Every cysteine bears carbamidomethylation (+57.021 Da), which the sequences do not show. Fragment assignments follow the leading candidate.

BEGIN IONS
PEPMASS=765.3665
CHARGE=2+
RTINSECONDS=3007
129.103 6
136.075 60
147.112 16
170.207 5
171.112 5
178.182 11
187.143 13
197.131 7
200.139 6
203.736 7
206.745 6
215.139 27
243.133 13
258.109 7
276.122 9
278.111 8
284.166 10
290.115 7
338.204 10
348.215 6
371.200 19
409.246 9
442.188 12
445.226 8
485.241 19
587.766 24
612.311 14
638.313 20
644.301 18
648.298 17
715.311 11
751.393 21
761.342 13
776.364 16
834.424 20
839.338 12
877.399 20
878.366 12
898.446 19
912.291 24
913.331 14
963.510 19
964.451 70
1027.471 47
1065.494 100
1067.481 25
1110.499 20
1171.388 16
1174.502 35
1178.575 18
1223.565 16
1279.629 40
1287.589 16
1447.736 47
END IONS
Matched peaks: y1 147.112 | y3 409.246 | y5 638.313 | y6 751.393 | y7 898.446 | y8 1027.471 | y9 1174.502 | y9++ 587.766 | y10 1287.589 | y10++ 644.301 | b2 243.133 | y1-H2O 129.103 | b3-H2O 338.204 | b4-H2O 485.241 | a2 215.139 | imm Y 136.075
First choice: ELLM(+15.99)EM(+15.99)INDYVK
How sure: 99%
Could also be: none in contention
Modifications: oxidation on M4 and oxidation on M6; Chemical formula: C66H108N14O23S2; Calculated mass: 1528.7153 Da; Error: +2.0 ppm; Explained intensity: 34%

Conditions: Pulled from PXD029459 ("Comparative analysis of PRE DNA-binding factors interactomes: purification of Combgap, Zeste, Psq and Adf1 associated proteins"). Sampled organism(s): Drosophila melanogaster. Experimental condition: strain: S2 cells; material: nuclear extract; extract: immunoprecipitation eluate. The digest was prepared with trypsin. Source instrument: Orbitrap Fusion Lumos.